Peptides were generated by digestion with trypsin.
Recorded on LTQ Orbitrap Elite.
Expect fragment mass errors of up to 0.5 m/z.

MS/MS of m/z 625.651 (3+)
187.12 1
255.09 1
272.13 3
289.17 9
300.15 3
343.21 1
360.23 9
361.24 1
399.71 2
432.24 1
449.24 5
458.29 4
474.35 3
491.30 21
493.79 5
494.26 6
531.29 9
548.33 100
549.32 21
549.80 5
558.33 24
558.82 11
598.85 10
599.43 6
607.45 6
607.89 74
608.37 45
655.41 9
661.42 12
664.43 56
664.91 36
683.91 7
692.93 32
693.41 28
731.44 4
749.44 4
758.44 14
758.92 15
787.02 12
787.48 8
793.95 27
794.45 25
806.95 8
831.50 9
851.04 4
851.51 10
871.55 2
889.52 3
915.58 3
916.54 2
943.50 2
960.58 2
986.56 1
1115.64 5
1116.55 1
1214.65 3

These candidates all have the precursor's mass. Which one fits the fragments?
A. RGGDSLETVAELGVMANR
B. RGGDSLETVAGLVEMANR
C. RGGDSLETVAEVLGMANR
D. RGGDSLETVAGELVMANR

Answer: C

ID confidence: firm
Explained peaks: 272.13 is y2-NH3; 289.17 is y2; 360.23 is y3; 361.24 is y3 isotope; 449.24 is b9-H2O 2+; 458.29 is b9 2+; 474.35 is y4-NH3; 491.30 is y4; 493.79 is b10 2+; 531.29 is y5-NH3; 548.33 is y5; 549.32 is y5 isotope; 558.33 is b11 2+ or a6; 598.85 is b12-H2O 2+; 607.89 is b12 2+; 655.41 is b13-H2O 2+; 661.42 is y6; 664.43 is b13 2+; 683.91 is b14-H2O 2+; 692.93 is b14 2+; 749.44 is b15-H2O 2+; 758.44 is b15 2+; 793.95 is b16 2+ or y15-H2O 2+; 831.50 is y16 2+; 871.55 is y8-H2O; 889.52 is y8; 915.58 is b9; 916.54 is b9 isotope; 960.58 is y9; 986.56 is b10; 1115.64 is b11; 1116.55 is b11 isotope; 1214.65 is b12